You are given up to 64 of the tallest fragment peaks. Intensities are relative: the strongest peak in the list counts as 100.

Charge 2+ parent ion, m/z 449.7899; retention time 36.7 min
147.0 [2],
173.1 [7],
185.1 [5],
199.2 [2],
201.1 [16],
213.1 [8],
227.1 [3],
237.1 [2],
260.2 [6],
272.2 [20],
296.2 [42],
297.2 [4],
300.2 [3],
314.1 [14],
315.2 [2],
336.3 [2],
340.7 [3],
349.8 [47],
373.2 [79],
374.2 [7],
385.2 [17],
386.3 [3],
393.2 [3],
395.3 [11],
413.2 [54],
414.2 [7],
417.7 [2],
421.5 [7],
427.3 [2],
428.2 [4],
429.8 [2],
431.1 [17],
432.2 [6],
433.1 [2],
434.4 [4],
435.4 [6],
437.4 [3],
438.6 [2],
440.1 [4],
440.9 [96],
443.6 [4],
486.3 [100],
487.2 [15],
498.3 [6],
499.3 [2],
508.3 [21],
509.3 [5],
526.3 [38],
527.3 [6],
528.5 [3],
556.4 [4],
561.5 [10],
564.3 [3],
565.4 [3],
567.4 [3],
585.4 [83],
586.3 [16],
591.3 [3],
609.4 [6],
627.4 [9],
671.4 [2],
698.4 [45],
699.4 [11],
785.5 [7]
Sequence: LSIVLTPR
Assignment confidence: near certain
Not ruled out: n/a
Modified residues: none; Formula: C41H75N11O11; Calculated monoisotopic mass: 897.5648 Da; Precursor error: +0.6 ppm; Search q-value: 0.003; Order not fixed by the main ion series: P7-R8
Interpreted peaks: 173.1 is a2, 201.1 is b2, 272.2 is y2, 296.2 is b3-H2O, 314.1 is b3, 349.8 is y6(2+), 373.2 is y3, 374.2 is y3 M+1, 393.2 is y7(2+), 395.3 is b4-H2O, 413.2 is b4, 414.2 is b4 M+1, 440.9 is prec-H2O(2+), 486.3 is y4, 487.2 is y4 M+1, 508.3 is b5-H2O, 509.3 is b5-H2O M+1, 526.3 is b5, 527.3 is b5 M+1, 567.4 is y5-H2O, 585.4 is y5, 586.3 is y5 M+1, 609.4 is b6-H2O, 627.4 is b6, 698.4 is y6, 699.4 is y6 M+1, 785.5 is y7

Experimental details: Sample details: run type: standard; material: synthetic tryptic peptide pool. Measured on Orbitrap Fusion ETD (CID). Fragments were measured at unit resolution, so match them within 0.5 m/z. The sample consists of synthetic peptides.